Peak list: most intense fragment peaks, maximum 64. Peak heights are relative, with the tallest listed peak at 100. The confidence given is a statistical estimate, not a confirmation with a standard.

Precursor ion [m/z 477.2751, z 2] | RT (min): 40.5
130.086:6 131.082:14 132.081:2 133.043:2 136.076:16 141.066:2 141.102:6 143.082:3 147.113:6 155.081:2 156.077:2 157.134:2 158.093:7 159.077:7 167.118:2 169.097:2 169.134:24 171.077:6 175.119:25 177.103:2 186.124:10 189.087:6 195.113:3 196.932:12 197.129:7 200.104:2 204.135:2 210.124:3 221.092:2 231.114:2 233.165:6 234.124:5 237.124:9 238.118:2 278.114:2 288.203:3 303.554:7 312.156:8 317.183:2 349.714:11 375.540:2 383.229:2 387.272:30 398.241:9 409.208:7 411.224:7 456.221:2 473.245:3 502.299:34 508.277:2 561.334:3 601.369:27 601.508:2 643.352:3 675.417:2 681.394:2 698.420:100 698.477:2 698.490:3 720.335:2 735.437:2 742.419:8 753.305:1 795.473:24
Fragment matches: 175.119 is y1 +R; 288.203 is y2 +L; 387.272 is y3 +V; 502.299 is y4 +D; 601.369 is y5 +V; 698.420 is y6 +P; 349.714 is y6++; 795.473 is y7 +P; 398.241 is y7++; 159.077 is b2 +GT; 158.093 is y1-NH3; 681.394 is y6-NH3; 141.066 is b2-H2O; 238.118 is b3-H2O; 131.082 is a2; 167.118 is int PP-CO; 169.134 is int PV-CO; 195.113 is int PP; 197.129 is int PV; 312.156 is int PVD; 409.208 is int PPVD; 411.224 is int PVDV; 508.277 is int PPVDV
Best match: GTPPVDVLR
Estimated confidence: 99%
Molecular formula: C42H72N12O13
Calculated mass: 952.5342 Da
Error: +1.5 ppm
Matched intensity: 69%
Bond coverage: 7 of 8
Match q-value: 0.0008

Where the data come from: The sample was sourced from Equus caballus. Digestion was done with trypsin. The instrument in this experiment was Q Exactive HF.